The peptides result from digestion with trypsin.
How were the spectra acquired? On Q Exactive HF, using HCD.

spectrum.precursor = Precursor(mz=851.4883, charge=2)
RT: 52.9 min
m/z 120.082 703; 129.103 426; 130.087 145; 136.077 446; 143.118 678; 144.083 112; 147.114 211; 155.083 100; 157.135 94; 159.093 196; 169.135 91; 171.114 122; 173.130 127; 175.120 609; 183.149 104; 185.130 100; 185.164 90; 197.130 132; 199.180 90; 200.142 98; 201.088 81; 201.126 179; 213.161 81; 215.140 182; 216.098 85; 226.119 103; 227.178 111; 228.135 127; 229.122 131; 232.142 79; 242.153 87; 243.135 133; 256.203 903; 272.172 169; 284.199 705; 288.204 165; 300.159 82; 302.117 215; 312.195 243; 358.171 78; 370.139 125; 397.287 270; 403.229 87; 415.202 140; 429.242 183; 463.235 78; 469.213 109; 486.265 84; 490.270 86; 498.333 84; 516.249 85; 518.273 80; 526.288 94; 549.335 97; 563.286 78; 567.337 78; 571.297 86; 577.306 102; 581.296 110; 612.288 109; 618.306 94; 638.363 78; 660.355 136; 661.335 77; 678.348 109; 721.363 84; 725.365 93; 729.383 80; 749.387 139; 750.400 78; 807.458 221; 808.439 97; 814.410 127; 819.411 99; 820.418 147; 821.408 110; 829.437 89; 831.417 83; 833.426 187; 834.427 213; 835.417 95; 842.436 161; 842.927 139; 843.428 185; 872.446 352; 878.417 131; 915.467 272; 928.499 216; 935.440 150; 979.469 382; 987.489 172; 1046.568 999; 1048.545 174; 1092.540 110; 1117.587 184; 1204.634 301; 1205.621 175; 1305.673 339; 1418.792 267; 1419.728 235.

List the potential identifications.
(cam)-LLLTSAPSLATSPAFR
Reliability: 0.90

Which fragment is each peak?
1046.568: y10, 256.203: a2, 284.199: b2, 120.082: F immonium, 143.118: a1, 175.120: y1, 1305.673: y13, 1204.634: y12, 397.287: b3, 1418.792: y14, 1117.587: y11, 749.387: y7, 660.355: y6-H2O, 171.114: b1, 678.348: y6, 577.306: y5, 490.270: y4, 498.333: b4, 661.335: y6-NH3